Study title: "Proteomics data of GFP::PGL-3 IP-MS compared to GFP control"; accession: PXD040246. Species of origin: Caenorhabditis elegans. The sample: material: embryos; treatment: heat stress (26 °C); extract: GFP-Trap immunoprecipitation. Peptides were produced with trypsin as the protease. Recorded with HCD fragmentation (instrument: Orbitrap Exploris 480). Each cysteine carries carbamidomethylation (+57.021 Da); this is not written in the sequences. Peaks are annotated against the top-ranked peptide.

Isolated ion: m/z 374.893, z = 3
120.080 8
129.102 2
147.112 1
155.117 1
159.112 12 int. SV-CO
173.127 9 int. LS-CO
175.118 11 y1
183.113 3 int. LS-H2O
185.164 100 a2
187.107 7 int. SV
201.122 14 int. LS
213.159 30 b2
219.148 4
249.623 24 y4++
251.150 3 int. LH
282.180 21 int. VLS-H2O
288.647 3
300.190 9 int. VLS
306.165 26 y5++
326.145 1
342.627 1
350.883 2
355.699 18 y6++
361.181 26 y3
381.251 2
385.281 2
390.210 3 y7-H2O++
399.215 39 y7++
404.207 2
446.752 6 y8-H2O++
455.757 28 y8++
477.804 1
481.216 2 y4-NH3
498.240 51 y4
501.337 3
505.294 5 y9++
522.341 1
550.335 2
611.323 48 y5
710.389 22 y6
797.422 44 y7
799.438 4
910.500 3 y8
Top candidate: LVLSVLHGER
Confidence: secure, 99%
Modified residues: none; Molecular formula: C50H87N15O14; Backbone bonds with an ion: 8 of 9; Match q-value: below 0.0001; Protein: Phosphoinositide 3-kinase adapter subunit (aap-1, G5EDP9); Location: 381-390; Neutral mass: 1121.657 Da; Order taken from the database: G8-E9